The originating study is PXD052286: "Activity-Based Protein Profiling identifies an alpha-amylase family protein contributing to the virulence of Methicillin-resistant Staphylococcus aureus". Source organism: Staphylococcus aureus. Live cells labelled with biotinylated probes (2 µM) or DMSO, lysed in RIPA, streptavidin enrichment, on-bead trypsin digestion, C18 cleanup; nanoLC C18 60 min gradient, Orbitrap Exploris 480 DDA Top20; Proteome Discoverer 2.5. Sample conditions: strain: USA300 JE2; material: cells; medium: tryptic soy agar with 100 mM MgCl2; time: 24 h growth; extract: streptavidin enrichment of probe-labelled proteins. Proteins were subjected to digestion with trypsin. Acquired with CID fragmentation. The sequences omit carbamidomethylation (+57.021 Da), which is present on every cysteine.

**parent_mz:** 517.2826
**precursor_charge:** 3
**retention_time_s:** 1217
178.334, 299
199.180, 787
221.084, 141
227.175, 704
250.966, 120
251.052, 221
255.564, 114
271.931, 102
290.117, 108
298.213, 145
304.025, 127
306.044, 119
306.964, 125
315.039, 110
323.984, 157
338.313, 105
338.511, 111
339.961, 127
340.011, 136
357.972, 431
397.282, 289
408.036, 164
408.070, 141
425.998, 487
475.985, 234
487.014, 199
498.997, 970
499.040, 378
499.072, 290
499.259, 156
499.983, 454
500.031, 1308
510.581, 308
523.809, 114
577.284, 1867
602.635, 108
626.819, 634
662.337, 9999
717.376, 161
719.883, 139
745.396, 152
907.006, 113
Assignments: 199.180 (a2), 227.175 (b2), 298.213 (b3), 397.282 (b4), 577.284 (y10^2), 626.819 (y11^2), 662.337 (y12^2)
Sequences that fit:
  LIAVPNNSQDTHLK | 60%
  other | 40%